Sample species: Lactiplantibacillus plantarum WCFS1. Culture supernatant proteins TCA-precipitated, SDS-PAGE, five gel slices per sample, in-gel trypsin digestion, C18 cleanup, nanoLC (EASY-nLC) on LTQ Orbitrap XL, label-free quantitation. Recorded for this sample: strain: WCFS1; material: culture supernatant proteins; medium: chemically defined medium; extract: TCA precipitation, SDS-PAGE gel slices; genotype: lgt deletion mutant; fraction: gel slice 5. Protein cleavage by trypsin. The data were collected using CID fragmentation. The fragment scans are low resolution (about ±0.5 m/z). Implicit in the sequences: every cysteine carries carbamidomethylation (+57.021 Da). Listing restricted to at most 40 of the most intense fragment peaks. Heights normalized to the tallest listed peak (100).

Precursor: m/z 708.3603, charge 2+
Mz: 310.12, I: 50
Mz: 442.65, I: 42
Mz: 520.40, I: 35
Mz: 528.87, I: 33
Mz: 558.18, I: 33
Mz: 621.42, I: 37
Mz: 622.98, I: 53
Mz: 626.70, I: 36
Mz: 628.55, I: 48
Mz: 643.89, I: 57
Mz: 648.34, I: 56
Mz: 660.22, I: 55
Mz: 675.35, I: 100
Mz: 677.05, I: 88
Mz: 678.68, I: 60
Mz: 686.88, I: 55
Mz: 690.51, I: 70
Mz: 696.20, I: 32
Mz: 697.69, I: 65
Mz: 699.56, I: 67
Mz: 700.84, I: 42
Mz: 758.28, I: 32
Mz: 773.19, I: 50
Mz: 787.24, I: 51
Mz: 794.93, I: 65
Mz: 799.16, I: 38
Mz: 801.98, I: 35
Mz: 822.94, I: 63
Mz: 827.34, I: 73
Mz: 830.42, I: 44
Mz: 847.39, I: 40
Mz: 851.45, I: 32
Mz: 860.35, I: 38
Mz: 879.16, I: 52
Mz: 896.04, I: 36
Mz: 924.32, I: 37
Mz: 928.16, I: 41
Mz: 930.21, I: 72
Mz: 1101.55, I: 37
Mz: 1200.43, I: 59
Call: NTVSYETTPLYK
Est. probability: 99%
Molecular formula: C64H98N14O22
Mass error: +5.7 ppm
Bond coverage: 6 of 11
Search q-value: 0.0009
Protein match: Prophage P1 protein 2, mitogenic factor, cell surface lipoprotein (lp_0625, F9UL89)
Residues: 232-243
Taxon: Lactiplantibacillus plantarum
Residues the ladder does not order: N1-T2, S4-Y5, E6-T7, P9-L10, Y11-K12
Peak identities: 310.12 y2, 520.40 y4, 621.42 y5, 699.56 parent-H2O^2, 851.45 y7, 1101.55 y9, 1200.43 y10